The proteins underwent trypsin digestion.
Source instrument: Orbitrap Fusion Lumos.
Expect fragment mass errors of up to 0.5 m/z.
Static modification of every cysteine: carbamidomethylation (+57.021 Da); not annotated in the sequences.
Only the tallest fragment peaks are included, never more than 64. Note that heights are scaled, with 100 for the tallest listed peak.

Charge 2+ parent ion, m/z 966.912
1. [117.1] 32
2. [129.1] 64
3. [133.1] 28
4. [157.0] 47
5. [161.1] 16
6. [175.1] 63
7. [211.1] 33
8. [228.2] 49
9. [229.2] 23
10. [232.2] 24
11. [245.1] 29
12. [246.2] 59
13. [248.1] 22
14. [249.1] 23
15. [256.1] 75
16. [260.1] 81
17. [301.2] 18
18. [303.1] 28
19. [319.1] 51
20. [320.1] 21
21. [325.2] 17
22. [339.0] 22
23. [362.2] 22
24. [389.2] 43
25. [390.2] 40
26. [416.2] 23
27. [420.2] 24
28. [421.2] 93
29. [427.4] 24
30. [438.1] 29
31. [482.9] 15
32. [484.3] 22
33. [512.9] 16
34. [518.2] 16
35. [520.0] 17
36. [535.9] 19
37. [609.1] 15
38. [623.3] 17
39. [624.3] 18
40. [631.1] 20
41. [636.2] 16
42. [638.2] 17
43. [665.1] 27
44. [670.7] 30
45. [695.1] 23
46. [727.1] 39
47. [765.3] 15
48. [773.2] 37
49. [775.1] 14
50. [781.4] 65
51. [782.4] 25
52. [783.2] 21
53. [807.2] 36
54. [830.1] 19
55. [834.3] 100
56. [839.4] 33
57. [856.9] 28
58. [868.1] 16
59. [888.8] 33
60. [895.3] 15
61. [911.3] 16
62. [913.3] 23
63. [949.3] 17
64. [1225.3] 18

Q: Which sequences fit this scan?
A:
1. GVVCIDEFDKM[Oxidation]SDMDR, confident, 99%

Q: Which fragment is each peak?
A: 421.2 y3 | 256.1 b3 | 129.1 a2 | 175.1 y1 | 228.2 a3 | 157.0 b2 | 773.2 b7 | 839.4 y13^2+ | 888.8 y14^2+ | 416.2 b4 | 623.3 y5 | 518.2 y4-18